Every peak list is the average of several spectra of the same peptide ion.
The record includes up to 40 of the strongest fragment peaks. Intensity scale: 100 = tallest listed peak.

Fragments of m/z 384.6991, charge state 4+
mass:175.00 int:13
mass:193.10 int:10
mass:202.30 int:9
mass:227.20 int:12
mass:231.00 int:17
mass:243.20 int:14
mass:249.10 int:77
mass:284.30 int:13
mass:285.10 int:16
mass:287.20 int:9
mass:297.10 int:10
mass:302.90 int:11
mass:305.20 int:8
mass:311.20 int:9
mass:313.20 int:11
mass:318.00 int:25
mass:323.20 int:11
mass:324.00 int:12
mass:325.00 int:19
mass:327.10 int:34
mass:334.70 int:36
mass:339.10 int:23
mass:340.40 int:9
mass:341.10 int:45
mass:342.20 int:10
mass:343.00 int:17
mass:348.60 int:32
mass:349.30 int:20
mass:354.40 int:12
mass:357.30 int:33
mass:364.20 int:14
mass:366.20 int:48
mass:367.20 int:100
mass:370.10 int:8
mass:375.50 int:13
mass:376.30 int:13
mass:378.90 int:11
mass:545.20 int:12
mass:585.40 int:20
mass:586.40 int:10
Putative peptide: ENAMSAQKPGLHPR
Confidence: 90%
Next best: none found
Mods: none
Calculated monoisotopic mass: 1534.7674 Da
Share of listed intensity explained: 4%
Marked peaks:
* 175.00 = y1
* 297.10 = b3-H2O
* 287.20 = a3

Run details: The sample material stems from Escherichia coli. The spectra were recorded with CID fragmentation. Expect fragment mass errors of up to 0.5 m/z.